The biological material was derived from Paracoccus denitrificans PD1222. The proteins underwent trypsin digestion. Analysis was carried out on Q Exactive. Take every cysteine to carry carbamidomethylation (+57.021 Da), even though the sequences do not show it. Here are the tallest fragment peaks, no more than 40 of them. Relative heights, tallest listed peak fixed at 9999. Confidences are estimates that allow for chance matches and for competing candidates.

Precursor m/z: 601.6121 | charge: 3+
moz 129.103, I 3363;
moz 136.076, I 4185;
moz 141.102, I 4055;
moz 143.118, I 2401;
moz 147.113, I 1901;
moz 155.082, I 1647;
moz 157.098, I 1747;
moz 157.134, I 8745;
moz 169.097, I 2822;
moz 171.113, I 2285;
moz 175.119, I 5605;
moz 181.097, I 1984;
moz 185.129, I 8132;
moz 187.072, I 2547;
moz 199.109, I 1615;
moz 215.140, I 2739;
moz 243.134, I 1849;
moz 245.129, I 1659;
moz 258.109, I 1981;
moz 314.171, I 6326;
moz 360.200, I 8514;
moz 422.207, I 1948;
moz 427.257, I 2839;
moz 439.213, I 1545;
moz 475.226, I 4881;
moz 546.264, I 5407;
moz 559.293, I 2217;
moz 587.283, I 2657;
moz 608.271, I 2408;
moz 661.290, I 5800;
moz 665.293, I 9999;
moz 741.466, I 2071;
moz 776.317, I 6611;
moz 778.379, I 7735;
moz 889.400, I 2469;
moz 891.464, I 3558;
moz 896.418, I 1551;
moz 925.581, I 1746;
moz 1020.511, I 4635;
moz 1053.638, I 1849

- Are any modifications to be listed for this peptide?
  Nope.

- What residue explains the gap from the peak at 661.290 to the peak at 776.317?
  The separation is 115.027, consistent with aspartate (D) at residue mass 115.027.

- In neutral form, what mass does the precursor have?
  The expression (m/z − 1.00728) × 3 evaluates to 1801.814 Da.

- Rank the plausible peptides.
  {"VGEGPFPTELDDADGQR": "firm"}

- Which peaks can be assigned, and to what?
  175.119 = y1+, 360.200 = y3+, 475.226 = y4+, 546.264 = y5+, 661.290 = y6+, 776.317 = y7+, 889.400 = y8+, 157.098 = b2+, 587.283 = b6+, 422.207 = b5-H2O+, 896.418 = b9-H2O+, 129.103 = a2+